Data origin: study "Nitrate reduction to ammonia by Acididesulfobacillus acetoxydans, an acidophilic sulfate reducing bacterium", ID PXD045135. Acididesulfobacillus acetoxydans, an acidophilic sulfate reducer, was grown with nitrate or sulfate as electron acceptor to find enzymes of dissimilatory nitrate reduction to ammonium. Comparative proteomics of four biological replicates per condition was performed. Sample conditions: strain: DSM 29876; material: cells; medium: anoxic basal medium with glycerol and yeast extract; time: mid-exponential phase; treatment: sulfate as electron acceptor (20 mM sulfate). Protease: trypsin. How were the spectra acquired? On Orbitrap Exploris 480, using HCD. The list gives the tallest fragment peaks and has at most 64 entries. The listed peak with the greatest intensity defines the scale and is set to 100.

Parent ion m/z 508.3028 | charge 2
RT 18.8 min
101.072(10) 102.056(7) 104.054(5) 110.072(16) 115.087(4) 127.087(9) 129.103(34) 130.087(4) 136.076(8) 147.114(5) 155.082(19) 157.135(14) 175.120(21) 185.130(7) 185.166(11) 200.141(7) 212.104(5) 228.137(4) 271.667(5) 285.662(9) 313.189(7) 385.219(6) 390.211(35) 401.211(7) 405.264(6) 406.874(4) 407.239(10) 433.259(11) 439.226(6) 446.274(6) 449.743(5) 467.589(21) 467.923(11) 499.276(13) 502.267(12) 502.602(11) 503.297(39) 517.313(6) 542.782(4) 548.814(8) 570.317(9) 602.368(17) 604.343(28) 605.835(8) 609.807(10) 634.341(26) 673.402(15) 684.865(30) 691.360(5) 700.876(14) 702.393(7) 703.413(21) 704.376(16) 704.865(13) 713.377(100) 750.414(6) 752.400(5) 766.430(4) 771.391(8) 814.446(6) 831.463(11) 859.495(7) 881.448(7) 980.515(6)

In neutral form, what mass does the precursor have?
Multiplying (m/z − 1.00728) by 2 gives a neutral mass of 1014.591 Da.

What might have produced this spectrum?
{"ALQVSAALSR": 0.99}

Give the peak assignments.
604.343 is y6+ | 175.120 is y1+ | 703.413 is y7+ | 157.135 is a2+ | 101.072 is Imm-Q | 407.239 is y8-H2O++ | 185.130 is b2+ | 313.189 is b3+ | 814.446 is y8-NH3+ | 517.313 is y5+ | 446.274 is y4+
Probably mixed in: RYLHEGGYKGGPIVIGSAR (4+, m/z 508.28): 390.211 is y4+ | 433.259 is b3+ | 503.297 is y5+ | 570.317 is b4+ | 602.368 is y6+